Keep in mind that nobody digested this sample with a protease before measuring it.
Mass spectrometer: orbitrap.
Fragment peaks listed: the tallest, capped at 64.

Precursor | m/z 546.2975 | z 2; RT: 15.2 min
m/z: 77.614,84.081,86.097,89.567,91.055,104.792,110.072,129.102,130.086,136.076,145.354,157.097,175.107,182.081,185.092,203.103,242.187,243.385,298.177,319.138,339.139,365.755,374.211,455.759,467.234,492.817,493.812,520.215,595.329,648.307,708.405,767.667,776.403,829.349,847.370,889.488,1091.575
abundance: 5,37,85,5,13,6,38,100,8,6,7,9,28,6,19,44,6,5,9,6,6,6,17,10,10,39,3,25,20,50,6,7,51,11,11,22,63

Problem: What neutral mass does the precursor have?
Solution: Subtract 1.00728 from the m/z and multiply the result by 2: 1090.580 Da.

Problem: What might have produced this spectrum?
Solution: TTIKKSGGHY, high

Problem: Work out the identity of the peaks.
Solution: 182.081: y1; 319.138: y2; 520.215: y5; 648.307: y6; 776.403: y7; 889.488: y8; 203.103: b2; 455.759: b9++; 185.092: b2-H2O; 298.177: b3-H2O; 175.107: a2; 242.187: int IK; 339.139: int SGGH; 84.081: imm. K-NH3; 86.097: imm. L/I; 110.072: imm. H; 136.076: imm. Y

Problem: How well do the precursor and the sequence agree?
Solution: The expected m/z is 546.2958, making the error +3.1 ppm.

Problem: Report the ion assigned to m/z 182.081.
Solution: You are looking at y1 at m/z 182.081, which corresponds to the last residue (Y), charge 1+.

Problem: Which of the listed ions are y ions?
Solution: y1, y2, y5, y6, y7 and y8.